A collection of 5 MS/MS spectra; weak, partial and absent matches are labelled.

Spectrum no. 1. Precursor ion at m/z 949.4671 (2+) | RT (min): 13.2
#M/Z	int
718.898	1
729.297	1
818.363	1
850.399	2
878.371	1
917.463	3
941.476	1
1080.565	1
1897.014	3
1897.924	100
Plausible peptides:
  VTM(ox)QNLN(deam)DRLASYLDK (30%)
  VTM(ox)QN(deam)LNDRLASYLDK (15%)
  VTM(ox)Q(deam)NLNDRLASYLDK (10%)
The fragments leave the site open.
Measured neutral mass: 1896.920 Da
Matched peaks, assuming the first:
1897.92	prec
818.36	b7
1080.57	y9

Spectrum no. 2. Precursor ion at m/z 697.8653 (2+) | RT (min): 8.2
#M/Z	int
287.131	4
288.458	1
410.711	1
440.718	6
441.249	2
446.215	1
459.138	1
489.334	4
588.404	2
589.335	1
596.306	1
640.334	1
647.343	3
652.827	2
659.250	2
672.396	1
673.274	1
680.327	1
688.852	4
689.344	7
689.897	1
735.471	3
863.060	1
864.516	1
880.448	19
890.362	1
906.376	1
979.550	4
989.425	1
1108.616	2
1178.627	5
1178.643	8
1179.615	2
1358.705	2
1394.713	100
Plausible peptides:
  TNAEN(deam)EFVTIKK (95%)
Modifications: deamidation on N5
Precursor error: +5.1 ppm
Intensity explained: 69%
Measured neutral mass: 1393.716 Da
Matched peaks:
1394.71	prec
689.34	prec-NH3++
688.85	prec-H2O++
979.55	y8
489.33	y4
287.13	b3
735.47	y6
647.34	y11++
588.40	y5
1179.62	y10
989.43	b9-H2O
864.52	y7
906.38	b8

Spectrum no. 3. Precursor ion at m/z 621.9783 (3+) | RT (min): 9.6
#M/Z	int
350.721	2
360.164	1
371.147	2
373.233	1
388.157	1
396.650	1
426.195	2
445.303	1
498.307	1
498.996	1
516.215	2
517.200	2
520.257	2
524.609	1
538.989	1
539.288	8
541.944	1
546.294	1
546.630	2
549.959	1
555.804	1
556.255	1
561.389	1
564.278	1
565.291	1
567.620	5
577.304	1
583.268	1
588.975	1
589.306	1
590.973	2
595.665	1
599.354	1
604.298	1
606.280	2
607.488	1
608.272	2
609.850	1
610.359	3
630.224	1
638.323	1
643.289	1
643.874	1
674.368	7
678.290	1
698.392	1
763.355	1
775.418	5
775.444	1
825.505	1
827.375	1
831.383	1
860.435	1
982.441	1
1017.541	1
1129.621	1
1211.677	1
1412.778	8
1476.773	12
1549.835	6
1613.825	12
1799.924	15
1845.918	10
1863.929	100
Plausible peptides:
  FSH(ox)EEIAM(ox)ATVTALRR (35%)
Measured neutral mass: 1862.913 Da
Matched peaks:
1863.93	prec
1476.77	y13
1412.78	y13-CH4SO
674.37	y12++
517.20	b4
609.85	y11++
360.16	a3
498.31	y4-NH3
388.16	b3
1017.54	y9-NH3
599.35	y5-NH3

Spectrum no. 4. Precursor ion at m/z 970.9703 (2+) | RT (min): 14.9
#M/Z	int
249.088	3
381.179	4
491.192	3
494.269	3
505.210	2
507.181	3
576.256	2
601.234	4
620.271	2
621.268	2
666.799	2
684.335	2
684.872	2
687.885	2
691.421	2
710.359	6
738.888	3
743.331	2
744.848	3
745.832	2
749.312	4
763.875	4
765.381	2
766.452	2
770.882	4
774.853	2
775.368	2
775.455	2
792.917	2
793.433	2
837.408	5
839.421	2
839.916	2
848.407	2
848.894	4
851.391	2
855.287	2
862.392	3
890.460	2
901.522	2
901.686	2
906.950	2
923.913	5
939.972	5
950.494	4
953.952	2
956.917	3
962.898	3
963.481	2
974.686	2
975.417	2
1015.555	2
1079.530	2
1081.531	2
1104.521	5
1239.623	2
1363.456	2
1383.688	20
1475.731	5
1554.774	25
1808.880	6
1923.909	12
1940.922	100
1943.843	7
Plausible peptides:
  TM(diox)QNLEIELQSQLSM(ox)K (35%)
Measured neutral mass: 1939.926 Da
Matched peaks:
1940.92	prec
1104.52	b9
837.41	y7
381.18	y3
950.49	y8
749.31	b6
507.18	b4
494.27	y4
862.39	b7
620.27	b5
1079.53	y9

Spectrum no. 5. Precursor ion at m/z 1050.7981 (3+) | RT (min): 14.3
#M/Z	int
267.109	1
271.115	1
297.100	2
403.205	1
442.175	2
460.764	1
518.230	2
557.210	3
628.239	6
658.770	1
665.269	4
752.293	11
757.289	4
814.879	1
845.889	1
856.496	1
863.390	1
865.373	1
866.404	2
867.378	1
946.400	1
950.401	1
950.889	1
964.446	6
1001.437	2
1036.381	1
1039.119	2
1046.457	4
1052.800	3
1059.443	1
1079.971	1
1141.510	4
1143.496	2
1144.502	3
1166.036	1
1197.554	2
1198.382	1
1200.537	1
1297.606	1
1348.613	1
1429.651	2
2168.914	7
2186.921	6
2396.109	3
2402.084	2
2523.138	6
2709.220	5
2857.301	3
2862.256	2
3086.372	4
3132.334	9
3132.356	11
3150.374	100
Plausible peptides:
  M(diox)FFDAELSQMQTHVSDTSVVLSM(ox)DNNR (20%)
  MFFDAELSQM(diox)QTHVSDTSVVLSM(ox)DNNR (15%)
The fragments leave the site open.
Measured neutral mass: 3149.372 Da
Matched peaks, assuming the first:
3150.37	prec
752.29	y6
2168.91	b19-H2O
964.45	y8
2186.92	b19
665.27	y5
518.23	y4
2862.26	b25
1143.50	b20++
865.37	y7
1348.61	y12-H2O
403.21	y3
950.40	b16++

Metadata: Source organism: Homo sapiens. The protease here was trypsin. The fragmentation method was CID, and the measurements were made on timsTOF Pro.